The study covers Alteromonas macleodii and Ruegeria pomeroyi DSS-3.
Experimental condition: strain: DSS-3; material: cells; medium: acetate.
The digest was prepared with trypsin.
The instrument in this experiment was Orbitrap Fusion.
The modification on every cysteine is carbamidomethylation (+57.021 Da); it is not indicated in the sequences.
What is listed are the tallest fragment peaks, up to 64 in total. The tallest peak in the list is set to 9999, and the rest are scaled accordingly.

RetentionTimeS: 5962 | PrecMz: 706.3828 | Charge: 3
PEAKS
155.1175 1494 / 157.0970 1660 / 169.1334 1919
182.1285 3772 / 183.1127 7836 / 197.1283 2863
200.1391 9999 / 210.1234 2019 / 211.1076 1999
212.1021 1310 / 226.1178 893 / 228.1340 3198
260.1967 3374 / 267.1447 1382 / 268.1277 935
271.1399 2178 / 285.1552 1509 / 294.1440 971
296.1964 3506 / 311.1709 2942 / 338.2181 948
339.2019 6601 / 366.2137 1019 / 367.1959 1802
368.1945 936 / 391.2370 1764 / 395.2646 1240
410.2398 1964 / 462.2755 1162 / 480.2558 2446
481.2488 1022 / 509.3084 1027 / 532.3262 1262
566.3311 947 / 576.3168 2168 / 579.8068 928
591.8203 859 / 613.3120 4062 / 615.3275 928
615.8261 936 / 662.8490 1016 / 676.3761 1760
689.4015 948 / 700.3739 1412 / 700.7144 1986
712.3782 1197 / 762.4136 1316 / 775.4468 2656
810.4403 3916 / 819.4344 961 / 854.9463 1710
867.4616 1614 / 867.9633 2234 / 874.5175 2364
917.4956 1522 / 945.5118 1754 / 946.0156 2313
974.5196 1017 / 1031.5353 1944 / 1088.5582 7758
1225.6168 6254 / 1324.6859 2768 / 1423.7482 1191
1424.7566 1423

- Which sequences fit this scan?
  QVGVNPVVVHGGGPMINAMLK [0.99]

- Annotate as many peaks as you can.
  157.0970 -> internal-VG; 169.1334 -> internal-PV-CO; 197.1283 -> internal-PV; 200.1391 -> a(2)+; 210.1234 -> b(2)-H2O+; 211.1076 -> b(2)-NH3+; 212.1021 -> internal-NP; 228.1340 -> b(2)+; 260.1967 -> y(2)+; 267.1447 -> b(3)-H2O+; 268.1277 -> b(3)-NH3+; 271.1399 -> internal-GVN; 285.1552 -> b(3)+; 296.1964 -> internal-PVV; 311.1709 -> internal-VNP; 366.2137 -> b(4)-H2O+; 367.1959 -> b(4)-NH3+; 368.1945 -> internal-GVNP; 391.2370 -> y(3)+; 395.2646 -> internal-PVVV; 410.2398 -> internal-VNPV; 462.2755 -> y(4)+; 480.2558 -> b(5)-H2O+; 532.3262 -> internal-PVVVH; 576.3168 -> y(5)+; 591.8203 -> b(13)-H2O++; 613.3120 -> y(12)++; 662.8490 -> y(13)++; 676.3761 -> b(7)-H2O+; 689.4015 -> y(6)+; 700.3739 -> prec-H2O+++; 700.7144 -> prec-NH3+++; 712.3782 -> y(14)++; 762.4136 -> b(16)-H2O++; 775.4468 -> b(8)-H2O+; 810.4403 -> y(16)++; 819.4344 -> b(17)-H2O++; 854.9463 -> b(18)-H2O++; 867.4616 -> y(17)++; 867.9633 -> y(17)++ iso1; 874.5175 -> b(9)-H2O+; 917.4956 -> y(8)+; 945.5118 -> y(19)++; 946.0156 -> y(19)++ iso1; 974.5196 -> y(9)+; 1031.5353 -> y(10)+; 1088.5582 -> y(11)+; 1225.6168 -> y(12)+; 1324.6859 -> y(13)+; 1423.7482 -> y(14)+; 1424.7566 -> y(14)+ iso1

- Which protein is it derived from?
  Acetylglutamate kinase (argB, Q5LW17, Ruegeria pomeroyi), residues 59 to 79.

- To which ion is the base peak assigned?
  m/z 200.1391 represents a(2)+, namely the first 2 residues (QV), charge 1+, minus CO.